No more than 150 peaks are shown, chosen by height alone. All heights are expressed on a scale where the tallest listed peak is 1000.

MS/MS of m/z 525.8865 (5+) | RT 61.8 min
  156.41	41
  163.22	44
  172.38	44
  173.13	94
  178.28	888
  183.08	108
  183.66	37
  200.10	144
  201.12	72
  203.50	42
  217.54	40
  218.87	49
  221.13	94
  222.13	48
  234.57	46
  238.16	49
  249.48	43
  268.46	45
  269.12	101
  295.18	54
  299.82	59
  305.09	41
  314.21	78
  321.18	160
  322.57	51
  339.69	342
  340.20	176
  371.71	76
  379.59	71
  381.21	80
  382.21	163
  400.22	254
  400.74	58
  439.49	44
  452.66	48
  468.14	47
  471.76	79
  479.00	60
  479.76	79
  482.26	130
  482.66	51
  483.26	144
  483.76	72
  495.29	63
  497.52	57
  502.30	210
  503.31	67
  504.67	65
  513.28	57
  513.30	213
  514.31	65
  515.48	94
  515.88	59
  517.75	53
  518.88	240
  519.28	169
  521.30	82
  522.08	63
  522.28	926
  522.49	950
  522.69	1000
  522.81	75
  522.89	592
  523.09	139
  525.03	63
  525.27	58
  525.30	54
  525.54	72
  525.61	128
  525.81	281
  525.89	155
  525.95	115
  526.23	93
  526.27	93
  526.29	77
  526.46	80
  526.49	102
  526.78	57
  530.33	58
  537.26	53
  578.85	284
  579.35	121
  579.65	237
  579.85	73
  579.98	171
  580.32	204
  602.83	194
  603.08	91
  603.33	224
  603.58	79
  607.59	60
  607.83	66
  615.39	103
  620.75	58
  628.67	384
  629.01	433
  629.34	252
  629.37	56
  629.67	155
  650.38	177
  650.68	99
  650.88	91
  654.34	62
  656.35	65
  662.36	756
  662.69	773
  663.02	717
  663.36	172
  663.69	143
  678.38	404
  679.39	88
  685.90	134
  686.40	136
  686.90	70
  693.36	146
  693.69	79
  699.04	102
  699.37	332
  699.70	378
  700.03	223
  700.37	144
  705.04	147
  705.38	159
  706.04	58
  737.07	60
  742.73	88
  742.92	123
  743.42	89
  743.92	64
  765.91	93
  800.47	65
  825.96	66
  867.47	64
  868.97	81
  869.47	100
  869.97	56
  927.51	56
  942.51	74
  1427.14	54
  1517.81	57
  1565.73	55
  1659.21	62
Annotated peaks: 381.21 = y3+, 482.26 = y4+, 678.38 = y6+, 339.69 = y6++, 868.97 = y15++, 579.65 = y15+++, 942.51 = y16++, 628.67 = y16+++, 662.36 = y17+++, 705.04 = y18+++, 742.73 = y19+++, 200.10 = b2+, 400.22 = b4+, 513.30 = b5+, 183.08 = b2-NH3+, 269.12 = b3-H2O+, 382.21 = b4-H2O+, 495.29 = b5-H2O+, 522.28 = prec-H2O^5, 522.49 = prec-NH3^5, 525.89 = prec^5, 314.21 = internal SLL, 340.20 = y6++ 13C, 514.31 = b5+ 13C, 522.69 = prec-NH3^5 13C, 522.89 = prec-NH3^5 13C2, 523.09 = prec-NH3^5 13C3, 579.98 = y15+++ 13C, 580.32 = y15+++ 13C2, 629.01 = y16+++ 13C, 629.34 = y16+++ 13C2, 629.67 = y16+++ 13C3, 662.69 = y17+++ 13C, 663.02 = y17+++ 13C2, 663.36 = y17+++ 13C3, 679.39 = y6+ 13C, 705.38 = y18+++ 13C, 869.47 = y15++ 13C, 869.97 = y15++ 13C2
Peptide call: AQSLLQTFSLDHVKHELPVTFSK
Assignment confidence: 90%
Mods: none
Chemical formula: C120H189N31O35
Calculated monoisotopic mass: 2624.3962 Da
Matched intensity: 52%
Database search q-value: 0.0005
Species: Bacillus subtilis
Residues whose order the peaks leave open: A1-Q2, S3-L4, S9-L17, P18-V19, F21-K23

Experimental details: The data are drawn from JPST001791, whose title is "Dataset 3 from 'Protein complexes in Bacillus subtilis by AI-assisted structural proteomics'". Sample origin: Bacillus subtilis subsp. subtilis str. 168. Sample conditions: strain: 168; material: cells, soluble proteome; treatment: in-cell crosslinking with DSSO; extract: crosslinked peptides enriched by cation exchange and size exclusion chromatography. Digestion enzyme: trypsin. The measurements were made on Orbitrap Fusion Lumos.